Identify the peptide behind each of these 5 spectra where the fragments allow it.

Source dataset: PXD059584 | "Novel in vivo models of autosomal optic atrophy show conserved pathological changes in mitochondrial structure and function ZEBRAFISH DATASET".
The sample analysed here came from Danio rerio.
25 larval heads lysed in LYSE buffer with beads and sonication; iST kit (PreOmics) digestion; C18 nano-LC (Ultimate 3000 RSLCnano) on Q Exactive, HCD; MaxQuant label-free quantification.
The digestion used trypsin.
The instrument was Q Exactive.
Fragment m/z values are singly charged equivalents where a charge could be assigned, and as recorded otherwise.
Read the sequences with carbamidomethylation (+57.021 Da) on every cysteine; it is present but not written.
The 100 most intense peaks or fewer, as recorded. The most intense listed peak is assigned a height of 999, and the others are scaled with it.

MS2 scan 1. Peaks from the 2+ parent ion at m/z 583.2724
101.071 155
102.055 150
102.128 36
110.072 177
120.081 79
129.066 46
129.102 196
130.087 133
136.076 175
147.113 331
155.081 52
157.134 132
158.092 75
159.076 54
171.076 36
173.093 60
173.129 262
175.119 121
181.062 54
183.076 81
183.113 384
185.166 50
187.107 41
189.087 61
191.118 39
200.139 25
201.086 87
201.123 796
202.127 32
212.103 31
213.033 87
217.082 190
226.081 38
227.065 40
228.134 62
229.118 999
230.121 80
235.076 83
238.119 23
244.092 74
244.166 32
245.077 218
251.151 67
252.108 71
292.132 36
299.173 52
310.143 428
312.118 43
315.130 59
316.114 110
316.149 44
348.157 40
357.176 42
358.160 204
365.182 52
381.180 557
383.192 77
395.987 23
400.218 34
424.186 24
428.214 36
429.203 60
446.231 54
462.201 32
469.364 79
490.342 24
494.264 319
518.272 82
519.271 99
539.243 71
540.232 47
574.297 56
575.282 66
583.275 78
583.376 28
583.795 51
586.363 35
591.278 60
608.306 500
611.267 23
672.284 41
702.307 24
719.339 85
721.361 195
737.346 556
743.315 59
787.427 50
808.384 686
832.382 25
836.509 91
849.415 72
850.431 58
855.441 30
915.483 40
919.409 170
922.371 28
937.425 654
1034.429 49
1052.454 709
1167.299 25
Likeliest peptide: LDSMNSIEEK - 0.55; or something unlisted - 0.45
Precursor neutral mass: 1164.530 Da
Explained peaks: 147.113: y1 | 937.425: y8 | 1052.454: y9 | 229.118: b2 | 316.149: b3 | 129.102: y1-H2O | 130.087: y1-NH3 | 832.382: y7-H2O | 919.409: y8-H2O | 201.123: a2 | 583.275: parent 2+ | 102.055: imm(E) | 202.127: a2 iso1 | 230.121: b2 iso1

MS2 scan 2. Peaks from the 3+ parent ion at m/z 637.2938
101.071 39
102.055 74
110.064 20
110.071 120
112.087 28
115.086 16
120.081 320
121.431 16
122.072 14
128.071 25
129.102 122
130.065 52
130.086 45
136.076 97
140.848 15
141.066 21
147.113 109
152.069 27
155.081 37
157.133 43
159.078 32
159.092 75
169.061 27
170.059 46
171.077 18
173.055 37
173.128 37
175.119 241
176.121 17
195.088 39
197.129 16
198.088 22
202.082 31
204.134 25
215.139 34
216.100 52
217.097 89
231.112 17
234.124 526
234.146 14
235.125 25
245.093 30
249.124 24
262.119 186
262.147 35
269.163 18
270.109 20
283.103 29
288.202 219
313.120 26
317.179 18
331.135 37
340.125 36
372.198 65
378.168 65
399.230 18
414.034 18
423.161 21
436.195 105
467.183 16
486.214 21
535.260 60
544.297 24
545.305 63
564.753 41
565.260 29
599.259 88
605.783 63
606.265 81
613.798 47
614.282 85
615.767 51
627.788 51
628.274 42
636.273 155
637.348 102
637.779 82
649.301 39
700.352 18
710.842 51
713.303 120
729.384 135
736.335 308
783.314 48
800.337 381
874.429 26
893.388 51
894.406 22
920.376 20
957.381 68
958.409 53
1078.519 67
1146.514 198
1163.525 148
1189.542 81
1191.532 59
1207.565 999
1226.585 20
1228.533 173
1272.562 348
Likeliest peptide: none found
Precursor neutral mass: 1908.860 Da

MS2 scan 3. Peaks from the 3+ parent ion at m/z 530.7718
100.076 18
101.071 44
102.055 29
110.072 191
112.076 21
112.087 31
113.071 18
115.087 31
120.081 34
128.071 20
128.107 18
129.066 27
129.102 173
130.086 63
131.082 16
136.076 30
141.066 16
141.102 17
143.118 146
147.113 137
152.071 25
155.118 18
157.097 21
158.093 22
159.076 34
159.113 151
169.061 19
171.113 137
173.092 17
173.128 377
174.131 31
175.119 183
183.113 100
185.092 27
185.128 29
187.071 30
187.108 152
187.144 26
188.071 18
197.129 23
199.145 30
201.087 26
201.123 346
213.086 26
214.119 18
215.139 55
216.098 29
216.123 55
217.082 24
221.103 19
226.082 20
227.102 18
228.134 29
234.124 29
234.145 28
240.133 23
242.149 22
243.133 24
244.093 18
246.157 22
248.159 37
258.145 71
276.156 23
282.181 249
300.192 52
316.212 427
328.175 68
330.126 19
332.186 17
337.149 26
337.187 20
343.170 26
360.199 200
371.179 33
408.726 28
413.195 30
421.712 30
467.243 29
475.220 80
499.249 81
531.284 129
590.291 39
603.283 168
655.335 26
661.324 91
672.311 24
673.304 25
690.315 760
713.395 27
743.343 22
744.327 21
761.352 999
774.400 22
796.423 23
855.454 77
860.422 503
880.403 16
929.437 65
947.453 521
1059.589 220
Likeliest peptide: none found
Precursor neutral mass: 1589.294 Da

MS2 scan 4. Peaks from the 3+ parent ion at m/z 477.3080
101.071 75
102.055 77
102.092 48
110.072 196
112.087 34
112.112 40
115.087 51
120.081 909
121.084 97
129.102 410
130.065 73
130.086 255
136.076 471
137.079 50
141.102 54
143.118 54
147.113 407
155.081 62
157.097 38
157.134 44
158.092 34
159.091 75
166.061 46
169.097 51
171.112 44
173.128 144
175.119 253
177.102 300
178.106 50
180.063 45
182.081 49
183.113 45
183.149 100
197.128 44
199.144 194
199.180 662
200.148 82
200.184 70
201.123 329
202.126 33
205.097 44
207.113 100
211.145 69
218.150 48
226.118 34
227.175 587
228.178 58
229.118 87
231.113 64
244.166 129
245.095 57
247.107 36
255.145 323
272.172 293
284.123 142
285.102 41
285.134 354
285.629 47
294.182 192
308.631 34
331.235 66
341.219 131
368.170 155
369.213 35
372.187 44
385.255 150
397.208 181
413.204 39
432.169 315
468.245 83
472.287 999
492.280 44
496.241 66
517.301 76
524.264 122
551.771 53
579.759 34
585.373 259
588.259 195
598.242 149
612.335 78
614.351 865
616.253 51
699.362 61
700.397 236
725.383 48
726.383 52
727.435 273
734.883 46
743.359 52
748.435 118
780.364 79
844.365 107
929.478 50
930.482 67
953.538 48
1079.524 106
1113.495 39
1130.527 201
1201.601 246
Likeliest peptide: unidentified
Precursor neutral mass: 1428.902 Da

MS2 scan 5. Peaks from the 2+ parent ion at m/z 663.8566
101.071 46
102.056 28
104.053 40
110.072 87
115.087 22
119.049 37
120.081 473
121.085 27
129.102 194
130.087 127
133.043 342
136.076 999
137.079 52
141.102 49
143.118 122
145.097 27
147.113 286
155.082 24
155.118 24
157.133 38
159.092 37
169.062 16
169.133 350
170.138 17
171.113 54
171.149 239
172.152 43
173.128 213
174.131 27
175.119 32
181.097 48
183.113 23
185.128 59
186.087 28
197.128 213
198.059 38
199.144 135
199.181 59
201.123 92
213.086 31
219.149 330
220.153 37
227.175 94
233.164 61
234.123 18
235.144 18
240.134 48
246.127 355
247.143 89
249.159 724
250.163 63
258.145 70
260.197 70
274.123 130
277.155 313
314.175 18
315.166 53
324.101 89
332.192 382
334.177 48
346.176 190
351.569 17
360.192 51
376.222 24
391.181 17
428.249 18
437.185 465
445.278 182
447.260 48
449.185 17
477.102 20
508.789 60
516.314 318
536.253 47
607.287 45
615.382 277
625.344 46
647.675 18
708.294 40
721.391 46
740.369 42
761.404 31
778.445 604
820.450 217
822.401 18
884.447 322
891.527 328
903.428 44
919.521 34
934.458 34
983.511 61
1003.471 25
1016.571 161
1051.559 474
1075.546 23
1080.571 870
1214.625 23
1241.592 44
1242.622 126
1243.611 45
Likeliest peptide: VFPVYM(ox)NSLLK - 0.60; or something unlisted - 0.40
Precursor neutral mass: 1325.699 Da
Explained peaks: 147.113: y1 | 260.197: y2 | 721.391: y6 | 884.447: y7 | 983.511: y8 | 1080.571: y9 | 247.143: b2 | 129.102: y1-H2O | 130.087: y1-NH3 | 820.450: y7-CH4SO | 919.521: y8-CH4SO | 1016.571: y9-CH4SO | 219.149: a2 | 315.166: NSL internal | 360.192: PVY internal | 428.249: NSLL internal | 104.053: imm(M) | 120.081: imm(F) | 136.076: imm(Y) | 121.085: imm(F) iso1 | 137.079: imm(Y) iso1 | 220.153: a2 iso1